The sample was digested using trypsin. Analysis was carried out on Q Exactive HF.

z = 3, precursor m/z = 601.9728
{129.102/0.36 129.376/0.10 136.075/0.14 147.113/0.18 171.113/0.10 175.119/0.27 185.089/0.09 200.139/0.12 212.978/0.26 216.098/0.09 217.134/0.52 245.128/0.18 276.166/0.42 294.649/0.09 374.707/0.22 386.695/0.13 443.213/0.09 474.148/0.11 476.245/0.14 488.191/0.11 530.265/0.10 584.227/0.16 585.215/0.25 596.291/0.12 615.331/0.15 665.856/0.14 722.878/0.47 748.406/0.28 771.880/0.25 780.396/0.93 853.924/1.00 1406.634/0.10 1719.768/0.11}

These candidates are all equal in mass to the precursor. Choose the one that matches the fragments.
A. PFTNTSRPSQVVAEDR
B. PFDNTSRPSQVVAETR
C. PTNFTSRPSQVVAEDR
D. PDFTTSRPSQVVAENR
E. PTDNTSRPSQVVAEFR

B
Count the b and y ions that match: 4 for A, 9 for B, 2 for C, 4 for D and 2 for E.

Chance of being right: 0.99
Assignments:
| m/z | ion |
|---|---|
| 171.113 | int. VA |
| 175.119 | y1 |
| 216.098 | int. NT |
| 217.134 | a2 |
| 245.128 | b2 |
| 276.166 | y2 |
| 476.245 | y4 |
| 596.291 | prec-NH3^3 |
| 615.331 | y11^2 |
| 665.856 | y12^2 |
| 722.878 | y13^2 |
| 771.880 | y14-NH3^2 |
| 780.396 | y14^2 |
| 853.924 | y15^2 |